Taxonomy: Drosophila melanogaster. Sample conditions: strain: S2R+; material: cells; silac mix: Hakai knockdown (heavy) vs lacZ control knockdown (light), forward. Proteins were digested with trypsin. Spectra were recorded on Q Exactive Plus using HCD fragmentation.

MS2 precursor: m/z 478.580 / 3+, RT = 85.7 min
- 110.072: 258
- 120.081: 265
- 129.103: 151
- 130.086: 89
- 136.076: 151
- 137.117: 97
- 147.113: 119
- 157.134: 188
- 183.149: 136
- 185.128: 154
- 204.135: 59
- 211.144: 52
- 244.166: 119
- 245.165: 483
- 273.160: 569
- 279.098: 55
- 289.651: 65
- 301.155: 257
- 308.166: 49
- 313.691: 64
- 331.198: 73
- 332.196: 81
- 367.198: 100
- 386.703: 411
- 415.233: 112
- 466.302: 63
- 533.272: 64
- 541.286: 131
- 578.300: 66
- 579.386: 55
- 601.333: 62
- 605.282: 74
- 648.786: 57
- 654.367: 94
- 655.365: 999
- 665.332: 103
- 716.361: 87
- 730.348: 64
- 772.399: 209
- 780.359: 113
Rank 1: GK(+8.01)AEFLDSVM(+15.99)FR(+10.01) 0.99
Theoretical neutral mass: 1432.7140 Da; Protein match: Phosphoacetylglucosamine mutase (nst, Q9VTZ4); Residues: 33-44; Organism: Drosophila melanogaster
Marked peaks:
ion	m/z
immonium F	120.081
y1	185.128
y4^2+	289.651
y2	332.196
y3-CH4SO	415.233
b5	541.286
y4	578.300
y5-CH4SO	601.333
b6	654.367
y5	665.332
y6-CH4SO	716.361
y6	780.359